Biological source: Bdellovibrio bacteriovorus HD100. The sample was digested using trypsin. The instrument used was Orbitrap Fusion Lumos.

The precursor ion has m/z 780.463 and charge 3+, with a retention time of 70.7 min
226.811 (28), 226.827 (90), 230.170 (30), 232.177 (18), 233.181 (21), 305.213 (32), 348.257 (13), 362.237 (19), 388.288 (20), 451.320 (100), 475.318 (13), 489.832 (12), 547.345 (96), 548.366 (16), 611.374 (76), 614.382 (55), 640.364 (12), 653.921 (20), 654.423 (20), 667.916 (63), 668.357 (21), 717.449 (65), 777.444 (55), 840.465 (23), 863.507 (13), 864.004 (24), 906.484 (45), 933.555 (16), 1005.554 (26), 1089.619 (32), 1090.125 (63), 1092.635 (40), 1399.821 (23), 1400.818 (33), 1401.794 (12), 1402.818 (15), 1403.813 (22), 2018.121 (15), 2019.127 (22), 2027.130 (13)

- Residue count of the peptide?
  12 amino acid residues.

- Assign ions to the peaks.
  305.213	cleaved tag
362.237	b1
451.320	y1
475.318	b2
489.832	b4^2+
547.345	b5^2+
611.374	b6^2+
614.382	y2
667.916	b7^2+
717.449	b8^2+
777.444	y3
863.507	b10^2+
864.004	b10^2+ isotope
906.484	y4
1005.554	y5

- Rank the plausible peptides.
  {"(tmtpro)-GLK(tmtpro)ADQIVEYYK(tmtpro)": "99%"}

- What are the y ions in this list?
  y1, y2, y3, y4 and y5.

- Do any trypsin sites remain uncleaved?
  1 left uncut: after K3.